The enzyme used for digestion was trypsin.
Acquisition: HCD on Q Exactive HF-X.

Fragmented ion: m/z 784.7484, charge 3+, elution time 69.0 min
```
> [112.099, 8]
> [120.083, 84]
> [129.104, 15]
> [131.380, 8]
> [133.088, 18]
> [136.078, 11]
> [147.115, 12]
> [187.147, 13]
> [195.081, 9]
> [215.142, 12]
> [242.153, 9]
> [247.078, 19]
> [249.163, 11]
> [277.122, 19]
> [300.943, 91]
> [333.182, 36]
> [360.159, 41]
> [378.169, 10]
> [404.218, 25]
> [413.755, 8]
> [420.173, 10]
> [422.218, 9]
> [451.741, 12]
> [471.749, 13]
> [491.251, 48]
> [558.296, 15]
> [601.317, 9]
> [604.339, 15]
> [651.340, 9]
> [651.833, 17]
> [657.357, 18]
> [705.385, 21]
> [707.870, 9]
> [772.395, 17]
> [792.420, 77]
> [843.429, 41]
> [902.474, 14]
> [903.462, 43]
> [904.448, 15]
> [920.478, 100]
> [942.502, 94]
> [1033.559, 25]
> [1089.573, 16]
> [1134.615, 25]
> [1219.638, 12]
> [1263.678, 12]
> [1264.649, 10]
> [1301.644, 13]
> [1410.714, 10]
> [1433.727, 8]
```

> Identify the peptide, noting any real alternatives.
KDATAAVDAVFETIQSTLSAGEK, probability 99%

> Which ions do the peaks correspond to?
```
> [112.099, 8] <?>
> [120.083, 84] <Imm-F>
> [129.104, 15] <y(1)-H2O>
> [131.380, 8] <?>
> [133.088, 18] <?>
> [136.078, 11] <?>
> [147.115, 12] <y(1)>
> [187.147, 13] <int. TI-CO>
> [195.081, 9] <?>
> [215.142, 12] <int. TI>
> [242.153, 9] <int. IQ>
> [247.078, 19] <?>
> [249.163, 11] <?>
> [277.122, 19] <int. FE>
> [300.943, 91] <?>
> [333.182, 36] <y(3)>
> [360.159, 41] <int. FET-H2O>
> [378.169, 10] <int. FET>
> [404.218, 25] <y(4)>
> [413.755, 8] <?>
> [420.173, 10] <?>
> [422.218, 9] <b(9) 2+>
> [451.741, 12] <y(9)-H2O 2+>
> [471.749, 13] <b(10) 2+>
> [491.251, 48] <y(5)>
> [558.296, 15] <b(6)>
> [601.317, 9] <?>
> [604.339, 15] <y(6)>
> [651.340, 9] <b(13)-H2O 2+>
> [651.833, 17] <b(13)-NH3 2+>
> [657.357, 18] <b(7)>
> [705.385, 21] <y(7)>
> [707.870, 9] <b(14)-H2O 2+>
> [772.395, 17] <b(8)>
> [792.420, 77] <y(8)>
> [843.429, 41] <b(9)>
> [902.474, 14] <y(9)-H2O>
> [903.462, 43] <y(9)-NH3>
> [904.448, 15] <?>
> [920.478, 100] <y(9)>
> [942.502, 94] <b(10)>
> [1033.559, 25] <y(10)>
> [1089.573, 16] <b(11)>
> [1134.615, 25] <y(11)>
> [1219.638, 12] <?>
> [1263.678, 12] <y(12)>
> [1264.649, 10] <?>
> [1301.644, 13] <b(13)-H2O>
> [1410.714, 10] <y(13)>
> [1433.727, 8] <?>
```

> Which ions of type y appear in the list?
y1, y3, y4, y5, y6, y7, y8, y9, y10, y11, y12 and y13.